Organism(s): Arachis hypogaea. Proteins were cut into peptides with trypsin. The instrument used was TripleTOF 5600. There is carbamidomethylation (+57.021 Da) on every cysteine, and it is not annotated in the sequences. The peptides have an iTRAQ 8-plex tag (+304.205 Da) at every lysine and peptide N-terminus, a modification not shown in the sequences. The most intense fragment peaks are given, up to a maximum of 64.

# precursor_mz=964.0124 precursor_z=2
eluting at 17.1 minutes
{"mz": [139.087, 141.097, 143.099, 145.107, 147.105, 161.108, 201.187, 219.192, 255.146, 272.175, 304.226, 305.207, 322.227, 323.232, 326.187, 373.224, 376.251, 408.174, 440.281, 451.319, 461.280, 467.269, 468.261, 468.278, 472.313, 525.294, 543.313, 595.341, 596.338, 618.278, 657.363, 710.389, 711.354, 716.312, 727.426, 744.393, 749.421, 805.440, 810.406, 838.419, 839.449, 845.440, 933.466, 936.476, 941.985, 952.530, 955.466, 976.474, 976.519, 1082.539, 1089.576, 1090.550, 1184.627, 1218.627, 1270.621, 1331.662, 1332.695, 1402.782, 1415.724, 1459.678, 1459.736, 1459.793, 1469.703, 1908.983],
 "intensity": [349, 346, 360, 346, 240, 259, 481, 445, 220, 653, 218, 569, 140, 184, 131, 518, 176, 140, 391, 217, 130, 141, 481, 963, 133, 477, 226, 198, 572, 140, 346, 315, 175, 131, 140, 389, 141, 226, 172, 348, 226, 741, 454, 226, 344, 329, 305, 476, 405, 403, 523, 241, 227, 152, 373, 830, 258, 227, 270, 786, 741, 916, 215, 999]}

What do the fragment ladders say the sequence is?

The neutral mass calculated from the precursor m/z 964.0124 and charge 2+ is 1926.010 Da.

Beginning at water plus a proton (19.018), read the y ions from the C-terminus:
y2 272.175: +253.157 = possibly P + R
y3 373.224: +101.049 = T
y5 543.313: +170.089 = possibly A + V, or G + L/I
y ion 657.363: +114.050 = a mass that would fit N, or G + G
y ion 744.393: +87.030 = S
y ion 845.440: +101.047 = T
y ion 976.474: +131.034 = M
y ion 1089.576: +113.102 = L/I
y ion 1331.662: +242.086 = possibly N + Q
y ion 1459.736: +128.074 = possibly Q, or A + G
What remains between the final y ion and the whole peptide (MH+)? 467.28 = Y with the terminal +304.21

b series, read from the N-terminus, beginning at a proton (1.007):
b1 468.278: +467.271 = Y with the terminal +304.21
b2 525.294: +57.016 = G
b3 596.338: +71.044 = A
b4 710.389: +114.051 = N

Given the precursor mass, the b ion at 710.389 and the y ion at 1089.576 break bonds that are 128.06 apart: Q

These singly charged ions give only part of the sequence: YGANQLMTS(114.050 Da)(170.089 Da)T(253.157 Da). I and L are not distinguished.

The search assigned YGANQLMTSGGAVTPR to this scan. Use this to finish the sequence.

Gap 114.050 -> GG (114.043)
Gap 170.089 -> AV (170.106)
Gap 253.157 -> PR (253.154)
Calculated mass 1925.994 Da; observed 1926.010 Da.

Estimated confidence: confident
Marked peaks:
* 255.146 = y2-NH3
* 272.175 = y2
* 373.224 = y3
* 440.281 = a1
* 468.278 = b1
* 525.294 = b2
* 543.313 = y5
* 596.338 = b3
* 657.363 = y7
* 710.389 = b4
* 744.393 = y8
* 838.419 = b5
* 845.440 = y9
* 976.474 = y10
* 1082.539 = b7
* 1089.576 = y11
* 1270.621 = b9
* 1331.662 = y13
* 1459.736 = y15